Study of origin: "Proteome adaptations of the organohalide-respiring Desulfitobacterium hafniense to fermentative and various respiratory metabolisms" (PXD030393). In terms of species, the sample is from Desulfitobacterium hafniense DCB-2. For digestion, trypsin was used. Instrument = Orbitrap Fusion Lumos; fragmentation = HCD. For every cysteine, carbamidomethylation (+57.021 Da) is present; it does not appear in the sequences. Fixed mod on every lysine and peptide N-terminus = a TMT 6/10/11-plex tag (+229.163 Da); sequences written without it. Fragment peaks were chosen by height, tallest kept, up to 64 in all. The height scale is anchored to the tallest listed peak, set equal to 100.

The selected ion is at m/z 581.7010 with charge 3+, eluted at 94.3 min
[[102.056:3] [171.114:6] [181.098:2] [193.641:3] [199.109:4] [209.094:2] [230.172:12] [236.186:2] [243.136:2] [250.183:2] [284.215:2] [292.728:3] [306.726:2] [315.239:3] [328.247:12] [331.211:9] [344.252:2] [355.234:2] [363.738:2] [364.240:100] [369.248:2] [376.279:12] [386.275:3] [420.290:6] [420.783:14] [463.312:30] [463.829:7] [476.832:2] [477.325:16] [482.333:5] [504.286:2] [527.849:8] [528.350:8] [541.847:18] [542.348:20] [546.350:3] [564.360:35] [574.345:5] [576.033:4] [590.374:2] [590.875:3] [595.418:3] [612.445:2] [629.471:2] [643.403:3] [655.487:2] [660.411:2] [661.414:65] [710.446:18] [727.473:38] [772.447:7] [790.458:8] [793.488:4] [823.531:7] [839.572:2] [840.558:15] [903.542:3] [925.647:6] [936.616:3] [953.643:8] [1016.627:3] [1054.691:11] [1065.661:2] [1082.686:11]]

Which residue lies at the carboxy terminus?
Lysine, i.e. K.

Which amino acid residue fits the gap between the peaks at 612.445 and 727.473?
Measured gap 115.028 versus residue mass 115.027: a match to aspartate (D).

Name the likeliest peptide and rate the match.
{"RLIDILEPTSK": 0.99}

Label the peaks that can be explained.
mz,ion
376.279,y1
463.312,y2
564.360,y3
661.414,y4
331.211,y4++
790.458,y5
903.542,y6
1016.627,y7
386.275,b1
193.641,b1++
250.183,b2++
612.445,b3
306.726,b3++
727.473,b4
364.240,b4++
840.558,b5
420.783,b5++
953.643,b6
477.325,b6++
1082.686,b7
541.847,b7++
590.374,b8++
546.350,y3-H2O
643.403,y4-H2O
772.447,y5-H2O
482.333,b2-NH3
595.418,b3-NH3
710.446,b4-NH3
355.234,b4-H2O++
823.531,b5-NH3
936.616,b6-NH3
1065.661,b7-NH3
925.647,a6
1054.691,a7
171.114,internal PT-CO
181.098,internal PT-H2O
199.109,internal PT
243.136,internal LE
102.056,imm. E
230.172,tag ion
542.348,b7++ 13C
590.875,b8++ 13C

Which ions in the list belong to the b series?
b1, b2, b3, b4, b5, b6, b7 and b8.

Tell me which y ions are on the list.
y1, y2, y3, y4, y5, y6 and y7.

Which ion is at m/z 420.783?
m/z: 420.783 | Ion: b5++ | Description: the first 5 residues (RLIDI), charge 2+